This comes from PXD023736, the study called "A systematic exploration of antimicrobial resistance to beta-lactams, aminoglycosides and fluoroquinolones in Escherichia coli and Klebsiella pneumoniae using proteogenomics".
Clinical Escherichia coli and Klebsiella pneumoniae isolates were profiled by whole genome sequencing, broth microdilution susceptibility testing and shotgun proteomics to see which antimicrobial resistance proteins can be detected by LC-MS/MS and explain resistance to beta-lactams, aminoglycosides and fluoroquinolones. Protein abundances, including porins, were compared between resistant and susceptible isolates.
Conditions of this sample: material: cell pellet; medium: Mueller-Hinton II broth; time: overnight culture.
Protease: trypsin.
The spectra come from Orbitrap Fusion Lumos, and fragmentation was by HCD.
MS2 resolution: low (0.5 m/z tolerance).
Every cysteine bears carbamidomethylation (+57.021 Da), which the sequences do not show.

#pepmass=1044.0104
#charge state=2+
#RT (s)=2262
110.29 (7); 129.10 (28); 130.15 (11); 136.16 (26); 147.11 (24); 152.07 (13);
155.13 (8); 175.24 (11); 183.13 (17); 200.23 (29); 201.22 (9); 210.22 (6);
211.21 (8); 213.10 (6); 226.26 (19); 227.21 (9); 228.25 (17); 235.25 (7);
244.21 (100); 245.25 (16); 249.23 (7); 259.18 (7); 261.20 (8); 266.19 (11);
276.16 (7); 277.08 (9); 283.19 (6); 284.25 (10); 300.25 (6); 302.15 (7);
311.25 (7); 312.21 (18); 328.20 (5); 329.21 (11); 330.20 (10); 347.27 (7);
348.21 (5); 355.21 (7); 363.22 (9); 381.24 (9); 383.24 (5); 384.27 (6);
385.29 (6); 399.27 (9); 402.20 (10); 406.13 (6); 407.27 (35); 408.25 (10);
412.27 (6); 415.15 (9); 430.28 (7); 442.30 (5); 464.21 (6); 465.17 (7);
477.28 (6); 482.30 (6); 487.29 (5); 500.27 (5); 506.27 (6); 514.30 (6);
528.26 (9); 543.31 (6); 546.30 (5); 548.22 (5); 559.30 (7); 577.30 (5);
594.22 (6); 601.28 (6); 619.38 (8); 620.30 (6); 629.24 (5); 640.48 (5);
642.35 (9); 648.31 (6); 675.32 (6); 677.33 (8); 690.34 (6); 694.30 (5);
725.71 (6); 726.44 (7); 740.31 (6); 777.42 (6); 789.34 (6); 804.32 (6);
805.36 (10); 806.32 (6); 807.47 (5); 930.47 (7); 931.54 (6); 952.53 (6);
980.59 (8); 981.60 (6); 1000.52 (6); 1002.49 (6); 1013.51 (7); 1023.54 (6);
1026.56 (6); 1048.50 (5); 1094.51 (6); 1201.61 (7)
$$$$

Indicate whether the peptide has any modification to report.
Affirmative: oxidation on M5.

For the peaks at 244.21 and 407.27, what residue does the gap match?
The residue mass of tyrosine (Y) is 163.06, which matches the gap of 163.06.

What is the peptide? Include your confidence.
  QVTSM[+15.9949]EEAFKDADIVYPK [very likely, 90%]

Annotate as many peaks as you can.
244.21 = y2; 407.27 = y3; 200.23 = a2; 129.10 = y1-H2O; 136.16 = imm(Y); 147.11 = y1; 226.26 = y2-H2O; 312.21 = b3-NH3; 228.25 = b2; 329.21 = b3; 408.25 = y3 13C; 805.36 = y7; 399.27 = b4-NH3; 677.33 = b12^2+; 619.38 = y5; 211.21 = b2-NH3; 311.25 = b3-H2O; 930.47 = y16^2+; 506.27 = y4; 806.32 = y7 13C; 210.22 = b2-H2O; 675.32 = b6-NH3; 804.32 = b7-NH3; 546.30 = b5-NH3; 1048.50 = y9